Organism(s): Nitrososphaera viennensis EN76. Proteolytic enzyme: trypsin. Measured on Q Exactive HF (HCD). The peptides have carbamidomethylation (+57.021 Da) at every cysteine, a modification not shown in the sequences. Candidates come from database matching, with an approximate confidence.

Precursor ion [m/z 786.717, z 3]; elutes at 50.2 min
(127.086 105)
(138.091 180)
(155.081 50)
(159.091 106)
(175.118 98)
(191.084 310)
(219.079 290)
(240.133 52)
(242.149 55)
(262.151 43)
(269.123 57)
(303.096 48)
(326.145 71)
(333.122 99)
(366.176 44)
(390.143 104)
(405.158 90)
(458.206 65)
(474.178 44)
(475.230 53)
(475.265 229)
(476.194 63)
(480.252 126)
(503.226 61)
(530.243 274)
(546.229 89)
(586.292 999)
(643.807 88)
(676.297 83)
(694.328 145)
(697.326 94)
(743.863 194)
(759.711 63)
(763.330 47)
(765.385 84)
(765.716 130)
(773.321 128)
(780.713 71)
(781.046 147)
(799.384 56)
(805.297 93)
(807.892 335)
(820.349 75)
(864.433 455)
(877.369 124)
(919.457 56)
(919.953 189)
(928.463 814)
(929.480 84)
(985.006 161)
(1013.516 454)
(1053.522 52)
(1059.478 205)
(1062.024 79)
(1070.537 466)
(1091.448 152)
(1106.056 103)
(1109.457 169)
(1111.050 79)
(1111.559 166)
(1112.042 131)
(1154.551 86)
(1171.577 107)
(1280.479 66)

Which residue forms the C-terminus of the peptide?
Arginine [R].

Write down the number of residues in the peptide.
21 residues.

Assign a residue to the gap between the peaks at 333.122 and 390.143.
Spacing 57.021 -> glycine (G), residue mass 57.021.

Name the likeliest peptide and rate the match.
M[Oxidation]ANGIQLQVTDPDRNVDTAQR
How sure: 0.99

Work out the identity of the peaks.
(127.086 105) unassigned
(138.091 180) unassigned
(155.081 50) b2-CH4SO
(159.091 106) unassigned
(175.118 98) y1
(191.084 310) a2
(219.079 290) b2
(240.133 52) unassigned
(242.149 55) int IQ
(262.151 43) unassigned
(269.123 57) b3-CH4SO
(303.096 48) unassigned
(326.145 71) b4-CH4SO
(333.122 99) b3
(366.176 44) unassigned
(390.143 104) b4
(405.158 90) unassigned
(458.206 65) unassigned
(474.178 44) unassigned
(475.230 53) a5
(475.265 229) y4
(476.194 63) unassigned
(480.252 126) y8^2
(503.226 61) b5
(530.243 274) unassigned
(546.229 89) unassigned
(586.292 999) y10^2
(643.807 88) y11^2
(676.297 83) unassigned
(694.328 145) y12^2
(697.326 94) int PDRNVD
(743.863 194) y13^2
(759.711 63) unassigned
(763.330 47) unassigned
(765.385 84) precursor-CH4SO^3
(765.716 130) precursor-CH4SO^3 13C
(773.321 128) unassigned
(780.713 71) precursor-H2O^3
(781.046 147) precursor-NH3^3
(799.384 56) y14-NH3^2
(805.297 93) unassigned
(807.892 335) y14^2
(820.349 75) unassigned
(864.433 455) y15^2
(877.369 124) unassigned
(919.457 56) y16-H2O^2
(919.953 189) y16-NH3^2
(928.463 814) y16^2
(929.480 84) unassigned
(985.006 161) y17^2
(1013.516 454) y18^2
(1053.522 52) unassigned
(1059.478 205) unassigned
(1062.024 79) y19-NH3^2
(1070.537 466) y19^2
(1091.448 152) unassigned
(1106.056 103) y20^2
(1109.457 169) unassigned
(1111.050 79) unassigned
(1111.559 166) unassigned
(1112.042 131) unassigned
(1154.551 86) y10-NH3
(1171.577 107) y10
(1280.479 66) unassigned